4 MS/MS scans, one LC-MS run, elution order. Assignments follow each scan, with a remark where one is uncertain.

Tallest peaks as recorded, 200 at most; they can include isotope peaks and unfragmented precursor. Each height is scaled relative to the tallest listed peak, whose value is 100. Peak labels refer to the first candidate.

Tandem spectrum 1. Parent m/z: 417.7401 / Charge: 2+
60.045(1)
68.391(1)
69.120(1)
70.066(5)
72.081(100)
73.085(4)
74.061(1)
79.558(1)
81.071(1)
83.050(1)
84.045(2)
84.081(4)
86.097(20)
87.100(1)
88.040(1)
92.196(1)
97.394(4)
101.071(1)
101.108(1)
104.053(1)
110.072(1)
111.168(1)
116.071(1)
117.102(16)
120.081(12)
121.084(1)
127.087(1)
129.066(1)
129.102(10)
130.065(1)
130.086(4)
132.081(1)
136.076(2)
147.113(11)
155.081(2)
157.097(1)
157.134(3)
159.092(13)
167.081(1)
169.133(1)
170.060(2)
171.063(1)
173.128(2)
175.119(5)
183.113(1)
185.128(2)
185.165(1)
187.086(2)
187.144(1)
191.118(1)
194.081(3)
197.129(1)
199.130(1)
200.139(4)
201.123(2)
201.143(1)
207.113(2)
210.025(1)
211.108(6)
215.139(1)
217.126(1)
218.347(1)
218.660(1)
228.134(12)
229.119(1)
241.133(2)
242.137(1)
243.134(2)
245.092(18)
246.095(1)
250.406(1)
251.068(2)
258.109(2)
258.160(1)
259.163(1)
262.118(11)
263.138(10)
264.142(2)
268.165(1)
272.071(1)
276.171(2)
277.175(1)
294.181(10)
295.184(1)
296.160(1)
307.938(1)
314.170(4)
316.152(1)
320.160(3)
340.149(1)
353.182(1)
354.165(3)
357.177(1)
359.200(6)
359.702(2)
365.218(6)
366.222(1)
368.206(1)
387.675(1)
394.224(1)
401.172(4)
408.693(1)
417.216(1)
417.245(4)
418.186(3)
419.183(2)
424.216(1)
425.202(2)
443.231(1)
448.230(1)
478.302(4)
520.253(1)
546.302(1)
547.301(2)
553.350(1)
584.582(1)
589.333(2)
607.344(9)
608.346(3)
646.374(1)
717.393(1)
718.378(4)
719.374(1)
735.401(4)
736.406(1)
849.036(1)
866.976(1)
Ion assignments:
147.113 → y1
294.181 → y2
365.218 → y3
478.302 → y4
607.344 → y5
735.401 → y6
368.206 → y6^2+
228.134 → b2
357.177 → b3
129.102 → y1-H2O
130.086 → y1-NH3
276.171 → y2-H2O
589.333 → y5-H2O
717.393 → y6-H2O
718.378 → y6-NH3
359.200 → y6-H2O^2+
211.108 → b2-NH3
340.149 → b3-NH3
200.139 → a2
157.134 → internal LA-CO
185.128 → internal LA
215.139 → internal EL-CO
243.134 → internal EL
258.109 → internal QE
296.160 → internal ELA-H2O
314.170 → internal ELA
72.081 → imm V
84.045 → imm E-H2O
84.081 → imm K-NH3
86.097 → imm L/I
101.071 → imm Q
101.108 → imm K
120.081 → imm F
73.085 → imm V isotope
87.100 → imm L/I isotope
121.084 → imm F isotope
201.143 → a2 isotope
277.175 → y2-H2O isotope
295.184 → y2 isotope
359.702 → y6-H2O^2+ isotope
366.222 → y3 isotope
608.346 → y5 isotope
736.406 → y6 isotope
Best candidate: VQELAFK (almost certain, 98%)
Explained intensity: 62%
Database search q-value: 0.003
Protein match: UDP-N-acetylglucosamine diphosphorylase (PLOB_00012769, A0ABN8R438)
Residues: 147-153
Measured neutral mass: 833.466 Da

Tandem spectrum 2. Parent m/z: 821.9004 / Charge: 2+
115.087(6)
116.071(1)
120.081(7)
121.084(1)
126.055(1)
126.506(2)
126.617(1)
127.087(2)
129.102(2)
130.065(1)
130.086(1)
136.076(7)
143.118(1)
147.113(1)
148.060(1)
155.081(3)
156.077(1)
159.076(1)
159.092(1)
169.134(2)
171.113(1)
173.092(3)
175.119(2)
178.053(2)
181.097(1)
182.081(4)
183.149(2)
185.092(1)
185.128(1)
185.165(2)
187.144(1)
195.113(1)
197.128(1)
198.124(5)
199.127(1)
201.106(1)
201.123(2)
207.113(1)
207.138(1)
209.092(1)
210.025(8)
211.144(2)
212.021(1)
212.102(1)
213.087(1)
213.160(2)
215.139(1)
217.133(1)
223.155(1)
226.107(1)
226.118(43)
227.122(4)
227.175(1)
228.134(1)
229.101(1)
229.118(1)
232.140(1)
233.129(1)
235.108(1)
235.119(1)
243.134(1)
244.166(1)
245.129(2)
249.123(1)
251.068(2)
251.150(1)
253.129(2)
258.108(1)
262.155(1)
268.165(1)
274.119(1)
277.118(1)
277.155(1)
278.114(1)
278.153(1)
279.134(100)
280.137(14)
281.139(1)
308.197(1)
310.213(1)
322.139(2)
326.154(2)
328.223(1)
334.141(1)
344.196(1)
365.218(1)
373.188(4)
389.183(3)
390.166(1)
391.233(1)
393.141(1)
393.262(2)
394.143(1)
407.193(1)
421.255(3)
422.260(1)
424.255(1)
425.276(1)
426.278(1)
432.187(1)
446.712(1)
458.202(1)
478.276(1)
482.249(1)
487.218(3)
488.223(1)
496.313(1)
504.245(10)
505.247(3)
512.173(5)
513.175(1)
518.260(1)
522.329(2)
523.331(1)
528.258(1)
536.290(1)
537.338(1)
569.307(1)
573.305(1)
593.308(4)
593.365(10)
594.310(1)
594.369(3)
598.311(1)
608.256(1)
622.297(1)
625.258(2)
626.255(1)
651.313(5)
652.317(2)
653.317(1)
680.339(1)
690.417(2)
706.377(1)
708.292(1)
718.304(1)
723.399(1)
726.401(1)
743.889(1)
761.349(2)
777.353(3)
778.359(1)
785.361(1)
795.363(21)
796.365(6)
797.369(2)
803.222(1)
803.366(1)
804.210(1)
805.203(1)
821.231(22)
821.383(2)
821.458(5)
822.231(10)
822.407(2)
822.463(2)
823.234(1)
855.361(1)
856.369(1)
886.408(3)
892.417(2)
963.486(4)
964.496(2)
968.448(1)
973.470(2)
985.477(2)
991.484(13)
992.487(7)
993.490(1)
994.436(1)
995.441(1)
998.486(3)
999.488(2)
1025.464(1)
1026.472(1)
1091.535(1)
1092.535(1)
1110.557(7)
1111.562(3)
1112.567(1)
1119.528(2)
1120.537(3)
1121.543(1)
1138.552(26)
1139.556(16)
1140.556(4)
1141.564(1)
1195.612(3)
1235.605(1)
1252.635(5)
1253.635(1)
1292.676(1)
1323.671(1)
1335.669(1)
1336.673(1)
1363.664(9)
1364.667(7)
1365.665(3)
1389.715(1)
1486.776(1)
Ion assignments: no assignments
Best candidate: unidentified
Measured neutral mass: 1641.786 Da

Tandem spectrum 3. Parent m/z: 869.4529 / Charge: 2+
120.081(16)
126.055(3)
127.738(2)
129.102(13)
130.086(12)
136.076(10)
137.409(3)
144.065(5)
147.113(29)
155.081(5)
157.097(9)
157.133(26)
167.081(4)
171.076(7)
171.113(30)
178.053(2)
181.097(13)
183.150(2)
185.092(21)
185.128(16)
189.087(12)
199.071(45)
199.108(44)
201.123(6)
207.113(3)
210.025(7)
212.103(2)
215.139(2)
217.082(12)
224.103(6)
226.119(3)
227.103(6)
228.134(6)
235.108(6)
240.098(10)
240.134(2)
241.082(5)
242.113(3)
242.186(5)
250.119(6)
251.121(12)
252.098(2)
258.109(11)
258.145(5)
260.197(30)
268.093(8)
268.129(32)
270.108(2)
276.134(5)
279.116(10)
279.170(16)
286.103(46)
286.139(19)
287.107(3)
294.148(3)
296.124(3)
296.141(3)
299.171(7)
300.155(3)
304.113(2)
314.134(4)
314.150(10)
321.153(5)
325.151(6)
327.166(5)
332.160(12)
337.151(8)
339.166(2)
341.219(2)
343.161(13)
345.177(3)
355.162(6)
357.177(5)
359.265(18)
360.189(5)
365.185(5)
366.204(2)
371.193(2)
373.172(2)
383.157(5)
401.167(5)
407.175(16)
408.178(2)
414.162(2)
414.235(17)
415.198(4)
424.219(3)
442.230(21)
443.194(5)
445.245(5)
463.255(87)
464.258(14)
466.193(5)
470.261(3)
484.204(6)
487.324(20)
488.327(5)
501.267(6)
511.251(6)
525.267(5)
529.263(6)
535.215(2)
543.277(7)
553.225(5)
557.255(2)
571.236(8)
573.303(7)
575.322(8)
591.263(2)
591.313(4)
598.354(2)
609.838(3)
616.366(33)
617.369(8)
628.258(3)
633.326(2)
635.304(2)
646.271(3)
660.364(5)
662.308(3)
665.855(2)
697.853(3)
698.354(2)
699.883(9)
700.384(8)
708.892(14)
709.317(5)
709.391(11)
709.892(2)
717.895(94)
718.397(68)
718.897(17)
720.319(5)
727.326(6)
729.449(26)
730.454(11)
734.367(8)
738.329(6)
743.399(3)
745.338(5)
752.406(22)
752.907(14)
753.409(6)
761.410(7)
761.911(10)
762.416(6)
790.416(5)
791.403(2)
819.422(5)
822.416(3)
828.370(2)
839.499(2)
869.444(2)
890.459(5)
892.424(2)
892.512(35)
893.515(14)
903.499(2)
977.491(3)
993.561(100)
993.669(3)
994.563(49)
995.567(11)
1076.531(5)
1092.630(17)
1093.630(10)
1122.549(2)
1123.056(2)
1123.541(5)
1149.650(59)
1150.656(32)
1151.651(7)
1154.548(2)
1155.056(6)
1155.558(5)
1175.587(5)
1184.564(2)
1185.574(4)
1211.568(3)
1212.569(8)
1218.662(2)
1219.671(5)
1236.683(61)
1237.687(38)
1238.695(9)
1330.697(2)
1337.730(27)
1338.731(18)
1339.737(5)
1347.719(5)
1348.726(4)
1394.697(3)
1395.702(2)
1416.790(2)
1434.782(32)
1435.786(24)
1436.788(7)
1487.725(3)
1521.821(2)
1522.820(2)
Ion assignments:
147.113 → y1
260.197 → y2
359.265 → y3
487.324 → y4
616.366 → y5
729.449 → y6
892.512 → y7
993.561 → y8
1092.630 → y9
1149.650 → y10
1236.683 → y11
1337.730 → y12
1434.782 → y13
717.895 → y13^2+
1521.821 → y14
761.410 → y14^2+
217.082 → b2
304.113 → b3
401.167 → b4
646.271 → b7
745.338 → b8
129.102 → y1-H2O
130.086 → y1-NH3
242.186 → y2-H2O
598.354 → y5-H2O
1218.662 → y11-H2O
609.838 → y11-H2O^2+
660.364 → y12-H2O^2+
708.892 → y13-H2O^2+
752.406 → y14-H2O^2+
199.071 → b2-H2O
286.103 → b3-H2O
383.157 → b4-H2O
484.204 → b5-H2O
571.236 → b6-H2O
628.258 → b7-H2O
727.326 → b8-H2O
828.370 → b9-H2O
189.087 → a2
373.172 → a4
869.444 → precursor^2+
157.097 → internal GV
167.081 → internal SP-H2O
171.113 → internal PT-CO
181.097 → internal PT-H2O
185.092 → internal SP
199.108 → internal PT
201.123 → internal VT
228.134 → internal QV
240.098 → internal EQ-H2O
240.134 → internal GVT-H2O
258.109 → internal EQ
258.145 → internal GVT
268.129 → internal TSP-H2O
286.139 → internal TSP
339.166 → internal EQV-H2O
341.219 → internal QVL
343.161 → internal PTSG
345.177 → internal TSGV
357.177 → internal EQV
371.193 → internal IEQ
442.230 → internal PTSGV
470.261 → internal IEQV
543.277 → internal PTSGVT
136.076 → imm Y
287.107 → b3-H2O isotope
488.327 → y4 isotope
617.369 → y5 isotope
709.391 → y13-H2O^2+ isotope
709.892 → y13-H2O^2+ 2nd isotope
718.397 → y13^2+ isotope
718.897 → y13^2+ 2nd isotope
730.454 → y6 isotope
752.907 → y14-H2O^2+ isotope
753.409 → y14-H2O^2+ 2nd isotope
761.911 → y14^2+ isotope
762.416 → y14^2+ 2nd isotope
893.515 → y7 isotope
994.563 → y8 isotope
995.567 → y8 2nd isotope
1093.630 → y9 isotope
1150.656 → y10 isotope
1151.651 → y10 2nd isotope
1237.687 → y11 isotope
1238.695 → y11 2nd isotope
1338.731 → y12 isotope
1339.737 → y12 2nd isotope
1435.786 → y13 isotope
1436.788 → y13 2nd isotope
1522.820 → y14 isotope
Best candidate: DTSPTSGVTYIEQVLK (almost certain, 99%)
Explained intensity: 69%
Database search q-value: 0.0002
Protein match: phosphoglycerate mutase (2,3-diphosphoglycerate-independent) (PLOB_00025406, A0ABN8NUB7)
Residues: 158-173
Measured neutral mass: 1736.891 Da

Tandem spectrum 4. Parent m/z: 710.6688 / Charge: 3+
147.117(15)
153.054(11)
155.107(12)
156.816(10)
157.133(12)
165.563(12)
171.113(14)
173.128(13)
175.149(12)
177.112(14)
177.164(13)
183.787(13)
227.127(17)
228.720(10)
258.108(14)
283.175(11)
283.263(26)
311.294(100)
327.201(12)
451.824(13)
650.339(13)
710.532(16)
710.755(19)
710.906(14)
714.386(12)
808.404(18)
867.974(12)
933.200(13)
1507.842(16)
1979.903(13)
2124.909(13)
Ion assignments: no assignments
Best candidate: no confident match
Measured neutral mass: 2128.985 Da

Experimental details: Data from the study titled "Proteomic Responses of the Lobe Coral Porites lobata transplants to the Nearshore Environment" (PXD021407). Sample: Porites lobata. Peptides were generated by digestion with trypsin. Spectra from Q Exactive, fragmentation method HCD.